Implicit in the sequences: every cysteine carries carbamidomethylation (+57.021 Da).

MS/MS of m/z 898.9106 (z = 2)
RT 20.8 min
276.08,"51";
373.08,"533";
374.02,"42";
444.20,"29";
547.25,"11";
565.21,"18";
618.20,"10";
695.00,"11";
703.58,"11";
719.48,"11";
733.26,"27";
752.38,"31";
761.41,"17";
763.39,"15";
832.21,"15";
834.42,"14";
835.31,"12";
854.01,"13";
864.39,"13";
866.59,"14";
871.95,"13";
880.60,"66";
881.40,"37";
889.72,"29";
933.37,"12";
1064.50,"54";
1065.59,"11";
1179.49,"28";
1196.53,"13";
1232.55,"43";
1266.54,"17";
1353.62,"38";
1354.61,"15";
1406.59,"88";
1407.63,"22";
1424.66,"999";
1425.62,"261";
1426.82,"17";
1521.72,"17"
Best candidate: HPATGTPTTTVDSSAPPC - 99%
Error: +1.1 ppm | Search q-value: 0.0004 | Neutral mass: 1795.807 Da | Cleavage: one end was not made by the enzyme
Peaks accounted for: 1424.66: b15; 373.08: y3; 1425.62: b15 13C; 1406.59: b15-H2O; 1064.50: b11; 276.08: y2; 1232.55: y12; 374.02: y3 13C; 1353.62: b14; 752.38: b16-H2O^2; 444.20: y4; 1179.49: b12; 733.26: y7; 565.21: b6; 1521.72: b16; 1266.54: b13; 1354.61: b14 13C; 763.39: b8; 864.39: b9; 547.25: b6-H2O; 1065.59: b11 13C; 618.20: y6

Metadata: Synthetic tryptic peptides representing human proteins were made in pools of about 1,000 peptides and measured by LC-MS/MS. Runs differ by peptide pool and by fragmentation method (HCD, CID, ETD, EThCD), to build a spectral library for deep-learning spectrum prediction. Sample conditions: run type: standard; material: synthetic tryptic peptide pool. How were the spectra acquired? On Orbitrap Fusion ETD, using CID. Fragment tolerance: 0.5 m/z. The peptides are synthetic standards.